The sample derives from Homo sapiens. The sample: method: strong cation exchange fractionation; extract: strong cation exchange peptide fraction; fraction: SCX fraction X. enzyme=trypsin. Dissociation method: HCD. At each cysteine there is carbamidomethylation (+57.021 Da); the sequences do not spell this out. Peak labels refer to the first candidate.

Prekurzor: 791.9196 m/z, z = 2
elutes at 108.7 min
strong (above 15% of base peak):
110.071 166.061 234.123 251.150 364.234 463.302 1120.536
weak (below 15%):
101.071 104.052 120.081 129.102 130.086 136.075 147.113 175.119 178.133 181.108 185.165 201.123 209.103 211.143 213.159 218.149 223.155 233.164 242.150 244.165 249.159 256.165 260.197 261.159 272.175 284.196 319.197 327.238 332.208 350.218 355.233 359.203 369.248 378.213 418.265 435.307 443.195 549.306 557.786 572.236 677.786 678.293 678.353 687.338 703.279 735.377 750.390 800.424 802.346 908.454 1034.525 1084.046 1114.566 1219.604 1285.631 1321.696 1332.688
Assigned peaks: 147.113 -> y(1)+, 218.149 -> y(2)+, 319.197 -> y(3)+, 418.265 -> y(4)+, 549.306 -> y(5)+, 678.353 -> y(6)+, 908.454 -> y(8)+, 1120.536 -> y(10)+, 1219.604 -> y(11)+, 1332.688 -> y(12)+, 735.377 -> y(13)++, 251.150 -> b(2)+, 364.234 -> b(3)+, 463.302 -> b(4)+, 1034.525 -> b(9)+, 129.102 -> y(1)-H2O+, 130.086 -> y(1)-NH3+, 201.123 -> y(2)-NH3+, 223.155 -> a(2)+, 435.307 -> a(4)+, 185.165 -> IV-CO internal, 213.159 -> IV internal, 350.218 -> HIV internal, 443.195 -> VPDM internal, 572.236 -> PDMVE internal, 703.279 -> PDMVEM internal, 104.052 -> M immonium, 110.071 -> H immonium
Plausible peptides: {"IHIVPDMVEMVTAK": "99%"}
Mods: none | Intensity explained: 69% | Backbone bonds with an ion: 11 of 13 | Protein: Nebulin (NEB, P20929) | Protein's organism: Homo sapiens | Precursor neutral mass: 1581.825 Da | Residues the ladder does not order: P5-D6, M7-V8